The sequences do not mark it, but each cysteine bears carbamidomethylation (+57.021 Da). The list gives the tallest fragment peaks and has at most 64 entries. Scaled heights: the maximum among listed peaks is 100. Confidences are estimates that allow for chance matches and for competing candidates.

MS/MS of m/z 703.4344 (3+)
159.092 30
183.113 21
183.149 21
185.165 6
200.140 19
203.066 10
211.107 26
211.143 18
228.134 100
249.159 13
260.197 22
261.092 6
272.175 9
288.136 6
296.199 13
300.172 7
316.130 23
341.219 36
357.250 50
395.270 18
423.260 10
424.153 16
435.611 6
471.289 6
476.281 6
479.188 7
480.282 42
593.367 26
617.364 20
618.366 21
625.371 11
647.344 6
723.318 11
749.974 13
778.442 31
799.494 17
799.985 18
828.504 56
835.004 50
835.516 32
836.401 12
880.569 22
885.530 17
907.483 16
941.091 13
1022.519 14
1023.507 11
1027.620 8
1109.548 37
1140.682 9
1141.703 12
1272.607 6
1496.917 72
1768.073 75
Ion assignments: 260.197 = y2; 357.250 = y3; 617.364 = y5; 1496.917 = y13; 799.494 = y14 2+; 835.004 = y15 2+; 1768.073 = y16; 941.091 = y17 2+; 228.134 = b2; 341.219 = b3; 211.107 = b2-NH3; 423.260 = b4-NH3; 200.140 = a2; 183.149 = int. PL-CO; 211.143 = int. PL
Rank 1: LNLVATPLFLK[+14.0157]PGIPYPIK
Estimated probability: 0.35
Also possible: none

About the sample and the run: Sample source (organism): Homo sapiens. Sample conditions: material: kidney allograft glomeruli (laser-microdissected, FFPE). Protein cleavage by trypsin. Instrument | Q Exactive.